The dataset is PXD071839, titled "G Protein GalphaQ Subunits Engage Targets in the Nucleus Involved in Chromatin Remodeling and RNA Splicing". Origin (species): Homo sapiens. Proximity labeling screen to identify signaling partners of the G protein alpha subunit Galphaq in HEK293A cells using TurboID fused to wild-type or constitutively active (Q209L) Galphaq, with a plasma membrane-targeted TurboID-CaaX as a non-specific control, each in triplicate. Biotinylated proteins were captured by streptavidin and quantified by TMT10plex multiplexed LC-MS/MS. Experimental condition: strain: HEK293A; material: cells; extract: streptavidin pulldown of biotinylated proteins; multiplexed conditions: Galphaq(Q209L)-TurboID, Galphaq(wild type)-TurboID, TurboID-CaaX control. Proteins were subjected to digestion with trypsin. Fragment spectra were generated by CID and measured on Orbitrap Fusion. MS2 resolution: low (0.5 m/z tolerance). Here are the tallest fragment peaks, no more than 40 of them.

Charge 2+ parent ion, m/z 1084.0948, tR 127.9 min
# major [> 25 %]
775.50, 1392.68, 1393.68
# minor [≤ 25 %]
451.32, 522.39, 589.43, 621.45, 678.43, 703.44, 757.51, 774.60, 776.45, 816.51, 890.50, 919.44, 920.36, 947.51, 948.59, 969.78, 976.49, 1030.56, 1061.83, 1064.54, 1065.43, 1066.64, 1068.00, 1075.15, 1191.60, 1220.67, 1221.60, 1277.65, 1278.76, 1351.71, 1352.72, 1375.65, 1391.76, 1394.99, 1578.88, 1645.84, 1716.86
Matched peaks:
- y1, 451.32
- y2, 522.39
- b3, 589.43
- y3, 621.45
- y4, 678.43
- b4, 703.44
- y5-18, 757.51
- y5, 775.50
- y5+i, 776.45
- b5, 816.51
- y6, 890.50
- y7, 947.51
- b6, 976.49
- precursor-18(2+), 1075.15
- y9, 1191.60
- b8, 1220.67
- b8+i, 1221.60
- b9, 1277.65
- b9+i, 1278.76
- y10, 1351.71
- y10+i, 1352.72
- b10-17, 1375.65
- b10, 1392.68
- b10+i, 1393.68
- y12, 1578.88
- b13, 1645.84
- b14, 1716.86
Likeliest peptide: [+304.2071]-GNINIC[+57.0215]LMGDPGVAK[+304.2071]
Match probability: 99%
Modifications: a TMTpro tag on the N-terminus, carbamidomethylation on C6 and a TMTpro tag on K15
Precursor error: -1.7 ppm
Bond coverage: 11 of 14
Protein match: DNA replication licensing factor MCM7 (MCM7, P33993)
Protein positions: 373-387
Measured neutral mass: 2166.175 Da